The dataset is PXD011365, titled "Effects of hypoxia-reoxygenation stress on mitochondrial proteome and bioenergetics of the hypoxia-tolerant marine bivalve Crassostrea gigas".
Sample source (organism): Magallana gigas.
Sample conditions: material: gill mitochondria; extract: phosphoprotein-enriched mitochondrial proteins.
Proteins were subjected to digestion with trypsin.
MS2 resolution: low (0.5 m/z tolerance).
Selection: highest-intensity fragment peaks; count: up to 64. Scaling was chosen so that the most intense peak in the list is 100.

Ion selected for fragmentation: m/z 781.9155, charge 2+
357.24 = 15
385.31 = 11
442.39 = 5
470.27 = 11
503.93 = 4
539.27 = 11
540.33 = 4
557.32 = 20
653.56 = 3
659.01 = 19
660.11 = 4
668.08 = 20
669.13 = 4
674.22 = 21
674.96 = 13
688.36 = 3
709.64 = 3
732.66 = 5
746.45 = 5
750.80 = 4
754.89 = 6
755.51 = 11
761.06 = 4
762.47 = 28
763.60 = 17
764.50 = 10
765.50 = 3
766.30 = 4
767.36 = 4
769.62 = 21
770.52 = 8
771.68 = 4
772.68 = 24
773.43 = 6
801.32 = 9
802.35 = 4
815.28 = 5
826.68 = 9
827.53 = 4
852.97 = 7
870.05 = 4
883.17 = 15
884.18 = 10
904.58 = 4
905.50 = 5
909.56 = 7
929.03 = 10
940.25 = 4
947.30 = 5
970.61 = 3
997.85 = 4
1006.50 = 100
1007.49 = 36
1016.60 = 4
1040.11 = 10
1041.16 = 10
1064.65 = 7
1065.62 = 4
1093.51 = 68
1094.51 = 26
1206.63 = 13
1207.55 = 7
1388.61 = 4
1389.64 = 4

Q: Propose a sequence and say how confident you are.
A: VEQISPFPYDLVR, secure, 99%

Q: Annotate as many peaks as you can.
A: 762.47 = y6+; 909.56 = y7+; 1006.50 = y8+; 503.93 = y8++; 1093.51 = y9+; 1206.63 = y10+; 668.08 = y11++; 357.24 = b3+; 470.27 = b4+; 557.32 = b5+; 801.32 = b7+; 1388.61 = b12+; 659.01 = y11-H2O++; 539.27 = b5-H2O+; 442.39 = a4+; 772.68 = precursor-H2O++; 763.60 = y6+ 13C; 802.35 = b7+ 13C; 1007.49 = y8+ 13C; 1094.51 = y9+ 13C; 1207.55 = y10+ 13C; 1389.64 = b12+ 13C

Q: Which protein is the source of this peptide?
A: 2-oxoglutarate dehydrogenase, mitochondrial (A0A8W8HM48), residues 901 to 913; the same sequence is also encoded elsewhere (other genes: 4).

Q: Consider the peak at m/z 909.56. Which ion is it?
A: The ion y7+ gives the peak at m/z 909.56; it corresponds to the last 7 residues (FPYDLVR), charge 1+.